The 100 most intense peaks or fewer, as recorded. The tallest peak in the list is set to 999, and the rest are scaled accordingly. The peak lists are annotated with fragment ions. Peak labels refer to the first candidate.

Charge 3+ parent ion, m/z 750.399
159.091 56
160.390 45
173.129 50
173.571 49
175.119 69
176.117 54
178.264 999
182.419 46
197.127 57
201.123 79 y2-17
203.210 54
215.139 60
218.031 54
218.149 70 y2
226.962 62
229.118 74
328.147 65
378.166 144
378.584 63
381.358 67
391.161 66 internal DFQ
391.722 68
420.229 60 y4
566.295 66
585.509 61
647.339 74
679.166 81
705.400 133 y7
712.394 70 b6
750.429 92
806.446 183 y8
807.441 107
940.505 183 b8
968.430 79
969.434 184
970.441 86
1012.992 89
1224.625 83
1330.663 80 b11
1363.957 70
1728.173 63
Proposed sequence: IKVENQLDFQDITSVVAMAK
Assignment confidence: probable, 90%
Other candidates: nothing close
PTMs: none; Chemical formula: C99H165N25O32S; Backbone bonds with an ion: 7 of 19; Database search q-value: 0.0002; From protein: Synapsin III (SYN3, A9CB45); Precursor neutral mass: 2248.175 Da; Residues the ladder does not order: I1-Q6, L7-D8, F9-D11, S14-V16, A17-M18, A19-K20

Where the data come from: Sample details: organism: Papio (baboon). The proteins had been digested by trypsin. Acquisition details: instrument Orbitrap Fusion Lumos, fragmentation HCD.